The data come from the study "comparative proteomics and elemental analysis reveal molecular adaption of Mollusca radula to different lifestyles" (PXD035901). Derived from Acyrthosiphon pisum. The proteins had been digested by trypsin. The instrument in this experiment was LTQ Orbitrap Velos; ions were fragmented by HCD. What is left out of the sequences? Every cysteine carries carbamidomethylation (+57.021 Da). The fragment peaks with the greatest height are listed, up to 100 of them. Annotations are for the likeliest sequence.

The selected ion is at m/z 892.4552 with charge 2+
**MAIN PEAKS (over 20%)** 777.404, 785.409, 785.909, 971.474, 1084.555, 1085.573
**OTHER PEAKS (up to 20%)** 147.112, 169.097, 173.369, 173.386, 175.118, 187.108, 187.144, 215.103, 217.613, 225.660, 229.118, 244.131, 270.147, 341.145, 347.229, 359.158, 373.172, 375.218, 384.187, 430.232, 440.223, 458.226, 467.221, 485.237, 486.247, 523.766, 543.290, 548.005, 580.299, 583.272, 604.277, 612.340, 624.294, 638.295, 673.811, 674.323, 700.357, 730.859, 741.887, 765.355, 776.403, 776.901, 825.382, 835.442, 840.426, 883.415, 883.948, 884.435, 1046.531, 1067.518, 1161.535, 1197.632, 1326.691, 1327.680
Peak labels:
| m/z | ion |
|---|---|
| 147.112 | y1 |
| 347.229 | y3 |
| 612.340 | y5 |
| 840.426 | y7 |
| 971.474 | y8 |
| 486.247 | y8++ |
| 1084.555 | y9 |
| 1197.632 | y10 |
| 1326.691 | y11 |
| 741.887 | y13++ |
| 785.409 | y14++ |
| 215.103 | b2 |
| 359.158 | b4 |
| 458.226 | b5 |
| 700.357 | b7 |
| 1067.518 | y9-NH3 |
| 776.403 | y14-H2O++ |
| 776.901 | y14-NH3++ |
| 341.145 | b4-H2O |
| 187.108 | a2 |
| 430.232 | a5 |
| 883.948 | precursor-NH3++ |
| 244.131 | int. VSG |
| 373.172 | int. SGVE |
| 785.909 | y14++ iso1 |
Leading candidate: DVSGVELLMNNHQSLK
Conf.: high
Competing matches: none close
Chemical formula: C75H126N22O26S; Calculated monoisotopic mass: 1782.8934 Da; Precursor mass error: +1.4 ppm; Share of listed intensity explained: 43%; Cleavages seen: 11 of 15; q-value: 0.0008; Neutral mass: 1782.896 Da; Order taken from the database: D1-V2, H12-Q13, S14-L15